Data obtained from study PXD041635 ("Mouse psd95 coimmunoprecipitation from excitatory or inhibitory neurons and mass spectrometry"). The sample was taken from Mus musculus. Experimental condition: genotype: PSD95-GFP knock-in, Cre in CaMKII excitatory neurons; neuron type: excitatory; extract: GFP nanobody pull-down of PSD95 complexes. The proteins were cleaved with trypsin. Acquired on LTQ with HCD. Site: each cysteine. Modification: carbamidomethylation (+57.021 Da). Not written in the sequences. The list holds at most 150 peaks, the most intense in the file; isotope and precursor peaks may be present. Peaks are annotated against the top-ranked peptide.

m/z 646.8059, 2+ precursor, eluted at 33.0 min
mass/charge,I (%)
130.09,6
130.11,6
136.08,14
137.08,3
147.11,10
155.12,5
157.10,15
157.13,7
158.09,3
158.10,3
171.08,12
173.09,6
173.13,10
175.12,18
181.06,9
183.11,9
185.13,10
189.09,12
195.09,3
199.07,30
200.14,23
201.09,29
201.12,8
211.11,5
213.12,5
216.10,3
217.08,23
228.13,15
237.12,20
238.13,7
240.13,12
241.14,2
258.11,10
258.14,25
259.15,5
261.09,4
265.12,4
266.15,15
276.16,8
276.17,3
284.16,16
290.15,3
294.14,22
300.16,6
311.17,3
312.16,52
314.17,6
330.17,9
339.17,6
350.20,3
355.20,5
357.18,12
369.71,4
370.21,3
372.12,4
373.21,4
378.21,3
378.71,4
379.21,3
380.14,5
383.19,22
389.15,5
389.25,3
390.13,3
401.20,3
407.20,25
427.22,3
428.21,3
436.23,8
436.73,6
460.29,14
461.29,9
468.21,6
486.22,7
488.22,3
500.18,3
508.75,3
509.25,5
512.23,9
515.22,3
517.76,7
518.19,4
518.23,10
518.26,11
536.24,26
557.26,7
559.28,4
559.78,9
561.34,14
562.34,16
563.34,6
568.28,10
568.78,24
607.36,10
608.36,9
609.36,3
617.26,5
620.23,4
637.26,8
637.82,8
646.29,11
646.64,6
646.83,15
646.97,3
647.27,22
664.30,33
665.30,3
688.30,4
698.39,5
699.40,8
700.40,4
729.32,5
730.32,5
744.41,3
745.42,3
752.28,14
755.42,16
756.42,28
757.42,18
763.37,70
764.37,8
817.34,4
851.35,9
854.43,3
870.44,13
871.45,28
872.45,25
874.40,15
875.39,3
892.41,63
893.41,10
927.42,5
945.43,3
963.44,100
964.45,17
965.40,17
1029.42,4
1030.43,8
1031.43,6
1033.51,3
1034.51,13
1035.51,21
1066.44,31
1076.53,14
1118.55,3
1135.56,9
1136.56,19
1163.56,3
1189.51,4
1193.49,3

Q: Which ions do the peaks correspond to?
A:
y1: 147.11
y2: 276.16
y3: 407.20
y4: 536.24
y5: 664.30
y6: 763.37
y7: 892.41
y8: 963.44
y9: 1076.53
y10: 1163.56
b2: 217.08
b3: 330.17
b4: 401.20
y1-NH3: 130.09
y2-H2O: 258.14
y4-H2O: 518.23
y7-H2O: 874.40
y8-H2O: 945.43
b2-H2O: 199.07
b3-H2O: 312.16
b4-H2O: 383.19
b5-H2O: 512.23
a2: 189.09
a4: 373.21
int(IA-CO): 157.13
int(AE-CO): 173.09
int(SI-CO): 173.13
int(SI-H2O): 183.11
int(IA): 185.13
int(VQ-CO): 200.14
int(AE): 201.09
int(SI): 201.12
int(VQ): 228.13
int(QE): 258.11
int(EM): 261.09
int(AEV): 300.16
int(IAE): 314.17
int(EVQ-H2O): 339.17
int(EVQ): 357.18
int(EME-H2O): 372.12
int(QEM): 389.15
int(EME): 390.13
int(AEVQ): 428.21
int(EVQE): 486.22
int(VQEM): 488.22
int(QEME): 518.19
y2-H2O 13C: 259.15
y5 13C: 665.30
y6 13C: 764.37
y7-H2O 13C: 875.39
y7 13C: 893.41
y8 13C: 964.45

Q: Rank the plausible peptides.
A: ESIAEVQEMEK
Confidence: secure
Further peaks fit a co-eluting peptide: RDNEVDGQDYHFVVSR [z=3] - y1 175.12, y4 460.29, b4 515.22, y5 607.36, b6 729.32, y6 744.41, b9 1029.42